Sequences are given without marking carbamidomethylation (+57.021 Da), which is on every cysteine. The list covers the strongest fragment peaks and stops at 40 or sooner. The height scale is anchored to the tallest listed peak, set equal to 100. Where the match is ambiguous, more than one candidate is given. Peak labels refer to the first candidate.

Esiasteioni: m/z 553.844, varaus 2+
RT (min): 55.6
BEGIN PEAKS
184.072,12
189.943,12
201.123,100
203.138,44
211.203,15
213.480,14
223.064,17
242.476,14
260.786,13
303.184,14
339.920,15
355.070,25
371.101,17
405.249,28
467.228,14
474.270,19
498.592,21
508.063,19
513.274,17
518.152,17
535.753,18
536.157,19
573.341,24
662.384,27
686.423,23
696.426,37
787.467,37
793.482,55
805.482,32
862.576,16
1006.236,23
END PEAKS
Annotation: 203.138 y2, 696.426 y7, 793.482 y8, 201.123 b2, 805.482 b8, 787.467 b8-H2O, 405.249 int. LPPP
Candidate peptides:
- TVLPPPLSVAL: 0.99
Elemental formula: C53H91N11O14
Calculated monoisotopic mass: 1105.6747 Da
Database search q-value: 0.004
Protein's organism: Chaetomium thermophilum
Specificity: one end was not made by the enzyme
Order not shown by the fragments: T1-V2, P5-S8, A10-L11

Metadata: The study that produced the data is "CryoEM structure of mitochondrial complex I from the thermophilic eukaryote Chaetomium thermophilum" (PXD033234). The biological source of the sample is Thermochaetoides thermophila. Sample conditions: material: purified mitochondrial complex I. The digest was prepared with trypsin. Fragmentation was carried out by HCD, with Orbitrap Fusion Lumos as the instrument.